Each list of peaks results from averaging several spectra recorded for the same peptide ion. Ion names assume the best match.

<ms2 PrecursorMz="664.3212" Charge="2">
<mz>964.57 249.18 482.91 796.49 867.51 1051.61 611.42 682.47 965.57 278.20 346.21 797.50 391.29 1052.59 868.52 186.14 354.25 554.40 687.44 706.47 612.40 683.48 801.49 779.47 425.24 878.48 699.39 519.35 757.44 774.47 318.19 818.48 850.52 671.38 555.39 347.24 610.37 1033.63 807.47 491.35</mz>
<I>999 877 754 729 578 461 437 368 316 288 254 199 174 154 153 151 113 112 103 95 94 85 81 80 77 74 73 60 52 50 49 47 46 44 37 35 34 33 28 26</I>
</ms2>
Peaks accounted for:
m/z 278.20: y2 +MK
m/z 391.29: y3 +L
m/z 554.40: y4 +Y
m/z 611.42: y5 +G
m/z 682.47: y6 +A
m/z 796.49: y7 +N
m/z 867.51: y8 +A
m/z 964.57: y9 +P
m/z 482.91: y9^2+
m/z 1051.61: y10 +S
m/z 774.47: b8
m/z 779.47: y7-NH3
m/z 850.52: y8-NH3
m/z 346.21: b3-H2O
m/z 699.39: b7-H2O
m/z 757.44: b8-NH3
m/z 249.18: a2
m/z 555.39: y4 13C
m/z 612.40: y5 13C
m/z 683.48: y6 13C
m/z 797.50: y7 13C
m/z 868.52: y8 13C
m/z 965.57: y9 13C
m/z 1052.59: y10 13C
Best candidate: EFSPANAGYLMK
Confidence: firm
PTMs: none
Share of listed intensity explained: 88%
Residues whose order the peaks leave open: E1-F2, M11-K12

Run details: The sample was obtained from Zea mays. MS/MS fragmentation: HCD. MS2 resolution: low (0.5 m/z tolerance).